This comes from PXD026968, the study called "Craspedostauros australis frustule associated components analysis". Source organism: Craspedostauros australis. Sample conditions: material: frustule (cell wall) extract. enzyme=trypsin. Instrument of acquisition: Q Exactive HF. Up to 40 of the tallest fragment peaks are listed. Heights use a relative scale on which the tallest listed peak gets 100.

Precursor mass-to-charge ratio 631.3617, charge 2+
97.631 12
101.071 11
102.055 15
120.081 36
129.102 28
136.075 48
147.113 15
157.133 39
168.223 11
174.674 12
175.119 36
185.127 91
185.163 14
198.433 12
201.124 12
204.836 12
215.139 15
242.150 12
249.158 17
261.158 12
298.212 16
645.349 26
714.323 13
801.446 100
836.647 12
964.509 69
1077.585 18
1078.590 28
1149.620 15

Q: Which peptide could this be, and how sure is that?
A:
1) IALYGVDELIR, probability 99%

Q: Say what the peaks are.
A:
y1: 175.119
y7: 801.446
y8: 964.509
y9: 1077.585
b2: 185.127
b3: 298.212
a2: 157.133
immonium E: 102.055
immonium Y: 136.075

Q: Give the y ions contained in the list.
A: y1, y7, y8 and y9.

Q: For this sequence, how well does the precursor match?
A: The m/z should be 631.3612 in theory, so the error is +0.8 ppm.